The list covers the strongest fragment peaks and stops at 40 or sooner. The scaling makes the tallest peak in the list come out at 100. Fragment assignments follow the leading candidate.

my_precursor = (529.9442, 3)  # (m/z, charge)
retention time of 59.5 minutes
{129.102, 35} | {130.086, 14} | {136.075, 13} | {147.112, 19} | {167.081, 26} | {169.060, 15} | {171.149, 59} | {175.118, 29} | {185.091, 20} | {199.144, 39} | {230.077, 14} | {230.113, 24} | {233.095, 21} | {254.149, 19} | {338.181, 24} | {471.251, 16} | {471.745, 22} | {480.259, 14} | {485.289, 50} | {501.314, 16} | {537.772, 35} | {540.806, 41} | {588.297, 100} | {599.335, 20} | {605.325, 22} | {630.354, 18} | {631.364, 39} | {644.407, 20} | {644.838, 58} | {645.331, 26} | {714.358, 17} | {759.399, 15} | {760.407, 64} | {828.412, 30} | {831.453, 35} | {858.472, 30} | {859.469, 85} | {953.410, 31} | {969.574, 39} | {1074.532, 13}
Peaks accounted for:
mz,ion
147.112,y1 +K
831.453,y7
480.259,y8(2+) +Q
1074.532,y9 +D
537.772,y9(2+)
588.297,y10(2+) +T
644.838,y11(2+) +L
828.412,b8
129.102,y1-H2O
130.086,y1-NH3
471.251,y8-H2O(2+)
471.745,y8-NH3(2+)
169.060,b2-H2O
Putative peptide: EGILTDQAEKLNEK
Conf.: confident
Chemical formula: C67H114N18O26; Calculated mass: 1586.8152 Da; Share of listed intensity explained: 33%; Backbone bonds with an ion: 7 of 13

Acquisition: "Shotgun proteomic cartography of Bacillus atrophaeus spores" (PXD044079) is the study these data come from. Species sampled: Bacillus atrophaeus ATCC 9372. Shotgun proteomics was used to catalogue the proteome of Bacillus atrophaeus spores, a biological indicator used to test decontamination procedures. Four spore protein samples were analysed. Experimental condition: strain: ATCC 9372; material: spores; extract: SDS-PAGE single band, trypsin digest. The enzyme used for digestion was trypsin. Instrument used: Q Exactive HF.